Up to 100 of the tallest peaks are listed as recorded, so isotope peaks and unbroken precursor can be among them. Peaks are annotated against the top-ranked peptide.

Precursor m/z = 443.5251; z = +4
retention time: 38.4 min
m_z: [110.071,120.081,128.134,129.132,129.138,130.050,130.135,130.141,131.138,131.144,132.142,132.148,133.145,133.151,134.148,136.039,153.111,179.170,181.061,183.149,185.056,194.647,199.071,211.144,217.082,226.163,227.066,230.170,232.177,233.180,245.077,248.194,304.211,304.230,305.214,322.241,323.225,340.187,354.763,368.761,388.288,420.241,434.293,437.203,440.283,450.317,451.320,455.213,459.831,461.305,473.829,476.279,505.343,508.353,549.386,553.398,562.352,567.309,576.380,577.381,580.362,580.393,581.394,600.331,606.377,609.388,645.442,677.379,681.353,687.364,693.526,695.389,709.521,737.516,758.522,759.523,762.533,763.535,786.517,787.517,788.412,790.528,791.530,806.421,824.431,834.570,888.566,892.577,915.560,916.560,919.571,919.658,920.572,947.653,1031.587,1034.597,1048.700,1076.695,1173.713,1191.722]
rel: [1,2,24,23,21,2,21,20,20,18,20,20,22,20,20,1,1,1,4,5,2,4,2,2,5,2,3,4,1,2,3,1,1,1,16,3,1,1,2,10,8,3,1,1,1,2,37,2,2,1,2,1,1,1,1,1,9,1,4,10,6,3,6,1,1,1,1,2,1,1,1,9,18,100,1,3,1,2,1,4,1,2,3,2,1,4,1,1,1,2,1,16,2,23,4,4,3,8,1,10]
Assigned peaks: 128.13 (tag reporter) | 129.13 (tag reporter) | 129.14 (tag reporter) | 130.14 (tag reporter) | 130.14 (tag reporter) | 131.14 (tag reporter) | 131.14 (tag reporter) | 132.14 (tag reporter) | 132.15 (tag reporter) | 133.15 (tag reporter) | 133.15 (tag reporter) | 134.15 (tag reporter) | 183.15 (PL-CO internal) | 211.14 (PL internal) | 217.08 (ED-CO internal) | 226.16 (y1^2) | 227.07 (ED-H2O internal) | 245.08 (ED internal) | 305.21 (intact tag) | 340.19 (PLE internal) | 434.29 (y1-NH3) | 451.32 (y1) | 455.21 (PLED internal) | 562.35 (y2-H2O) | 580.36 (y2) | 677.38 (y3-H2O) | 695.39 (y3) | 709.52 (a1) | 737.52 (b1) | 806.42 (y4-H2O) | 824.43 (y4) | 834.57 (b2) | 919.66 (a3) | 947.65 (b3) | 1048.70 (a4) | 1076.70 (b4) | 1173.71 (b5-H2O) | 1191.72 (b5)
Possible sequences:
#1 (tmtpro)-K(tmtpro)PLEDEK(tmtpro) 0.99
Formula: C61[13C]21H138N12[15N]6O23 | Calculated mass: 1770.0709 Da | Error: +0.2 ppm | Bonds covered: 6 of 6 | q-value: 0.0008 | Source protein: Glutathione S-transferase alpha-3 (Gsta3, P04904) | Protein positions: 205-211

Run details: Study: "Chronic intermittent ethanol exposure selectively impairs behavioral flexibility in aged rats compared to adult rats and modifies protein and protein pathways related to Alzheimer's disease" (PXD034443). Derived from Rattus norvegicus. Experimental condition: material: hippocampus; time: aged (70 weeks old at start); tmt mix: ethanol gavage and water gavage rats; fraction: 4. Proteolytic enzyme: trypsin. These spectra were measured on Q Exactive HF.